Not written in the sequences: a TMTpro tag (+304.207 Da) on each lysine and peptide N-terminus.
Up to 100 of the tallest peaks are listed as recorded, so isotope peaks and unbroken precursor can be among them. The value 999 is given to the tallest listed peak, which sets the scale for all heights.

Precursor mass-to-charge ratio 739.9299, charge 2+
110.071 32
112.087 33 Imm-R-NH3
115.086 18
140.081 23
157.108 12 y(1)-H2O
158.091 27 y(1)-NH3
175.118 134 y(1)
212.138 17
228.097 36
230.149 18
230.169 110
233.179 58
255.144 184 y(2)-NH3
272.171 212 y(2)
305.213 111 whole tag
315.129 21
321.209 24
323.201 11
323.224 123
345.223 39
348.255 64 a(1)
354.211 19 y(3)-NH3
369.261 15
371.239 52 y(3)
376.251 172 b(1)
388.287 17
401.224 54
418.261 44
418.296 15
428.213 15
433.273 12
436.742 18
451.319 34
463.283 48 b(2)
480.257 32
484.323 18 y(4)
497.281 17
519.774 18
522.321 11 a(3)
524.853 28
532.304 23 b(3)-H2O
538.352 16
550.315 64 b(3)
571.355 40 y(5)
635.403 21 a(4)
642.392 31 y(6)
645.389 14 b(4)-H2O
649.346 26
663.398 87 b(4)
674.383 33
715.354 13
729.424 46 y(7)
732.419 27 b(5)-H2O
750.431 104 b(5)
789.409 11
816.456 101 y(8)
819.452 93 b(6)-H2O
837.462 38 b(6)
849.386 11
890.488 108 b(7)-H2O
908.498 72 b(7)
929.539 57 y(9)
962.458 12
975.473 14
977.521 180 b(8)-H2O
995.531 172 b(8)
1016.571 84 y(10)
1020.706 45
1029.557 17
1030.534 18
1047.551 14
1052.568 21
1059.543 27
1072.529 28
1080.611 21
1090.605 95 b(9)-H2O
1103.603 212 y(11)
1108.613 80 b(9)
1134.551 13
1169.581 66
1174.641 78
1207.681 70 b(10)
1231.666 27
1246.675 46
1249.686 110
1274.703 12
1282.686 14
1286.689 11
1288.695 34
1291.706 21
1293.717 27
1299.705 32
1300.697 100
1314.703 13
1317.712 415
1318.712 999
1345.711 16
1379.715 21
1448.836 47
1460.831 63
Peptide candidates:
  ASSLSSASLVPR (almost certain)
Modifications: only the fixed ones
Theoretical neutral mass: 1477.8425 Da
Mass error: +1.9 ppm
Backbone bonds with an ion: 11 of 11
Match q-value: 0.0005
Source protein: [Pyruvate dehydrogenase (acetyl-transferring)] kinase isozyme 4, mitochondrial (Pdk4, O70571)
Protein positions: 11-22
Peptide ends: one end was not made by the enzyme

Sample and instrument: The sample comes from Mus musculus. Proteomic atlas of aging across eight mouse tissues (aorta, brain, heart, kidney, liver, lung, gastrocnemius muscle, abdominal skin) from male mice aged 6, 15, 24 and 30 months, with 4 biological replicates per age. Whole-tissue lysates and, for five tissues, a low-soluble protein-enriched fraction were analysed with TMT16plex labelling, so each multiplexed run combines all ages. Experimental condition: strain: C57BL/6J; genotype: wild type; mixed in run: ages 6, 15, 24 and 30 months. The proteins had been digested by trypsin. Acquisition was done on Orbitrap Fusion Lumos.